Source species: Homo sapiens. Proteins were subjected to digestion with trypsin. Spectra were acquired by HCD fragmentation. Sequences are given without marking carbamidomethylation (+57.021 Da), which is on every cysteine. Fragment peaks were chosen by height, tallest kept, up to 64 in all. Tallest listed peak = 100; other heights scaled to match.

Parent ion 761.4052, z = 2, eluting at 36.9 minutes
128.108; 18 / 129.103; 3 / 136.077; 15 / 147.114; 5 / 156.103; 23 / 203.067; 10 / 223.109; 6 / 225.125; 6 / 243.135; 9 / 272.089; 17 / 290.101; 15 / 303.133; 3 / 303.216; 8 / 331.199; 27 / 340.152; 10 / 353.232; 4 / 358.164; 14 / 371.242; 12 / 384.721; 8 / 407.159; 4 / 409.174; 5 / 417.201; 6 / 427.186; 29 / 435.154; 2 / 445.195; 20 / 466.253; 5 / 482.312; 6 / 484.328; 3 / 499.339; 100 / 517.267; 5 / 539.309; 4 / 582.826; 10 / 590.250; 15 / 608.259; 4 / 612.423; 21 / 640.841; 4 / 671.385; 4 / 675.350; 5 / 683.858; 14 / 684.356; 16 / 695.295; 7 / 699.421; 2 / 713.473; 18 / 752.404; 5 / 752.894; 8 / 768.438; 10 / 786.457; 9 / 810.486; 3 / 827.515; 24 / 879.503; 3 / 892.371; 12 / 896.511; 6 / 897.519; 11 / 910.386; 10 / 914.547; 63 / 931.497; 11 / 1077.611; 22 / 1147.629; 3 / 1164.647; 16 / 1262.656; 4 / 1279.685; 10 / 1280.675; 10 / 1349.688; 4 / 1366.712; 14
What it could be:
- (ac)-LSDSYSNTLPVRK	near certain, 99%
Mods: acetylation on the N-terminus; Elemental formula: C66H108N18O23; From protein: BAR/IMD domain-containing adapter protein 2 (BAIAP2, Q9UQB8); Location: 333-345; Organism: Homo sapiens; Order not fixed by the main ion series: P10-V11
Labelled peaks:
128.108	a1+
129.103	y1-H2O+
136.077	imm(Y)
147.114	y1+
156.103	b1+
203.067	int SD
225.125	b2-H2O+
243.135	b2+
272.089	int SDS-H2O
290.101	int SDS
303.133	int SNT
303.216	y2+
340.152	b3-H2O+
353.232	int PVR
358.164	b3+
417.201	a4+
427.186	b4-H2O+
445.195	b4+
482.312	y4-NH3+
499.339	y4+
539.309	y9++
582.826	y10++
590.250	b5-H2O+
608.259	b5+
612.423	y5+
675.350	y12-NH3++
683.858	y12++
684.356	y12++ isotope
695.295	b6+
713.473	y6+
752.404	prec-H2O++
752.894	prec-NH3++
810.486	y7-NH3+
827.515	y7+
892.371	b8-H2O+
897.519	y8-NH3+
910.386	b8+
914.547	y8+
1077.611	y9+
1147.629	y10-NH3+
1164.647	y10+
1262.656	y11-NH3+
1279.685	y11+
1349.688	y12-NH3+
1366.712	y12+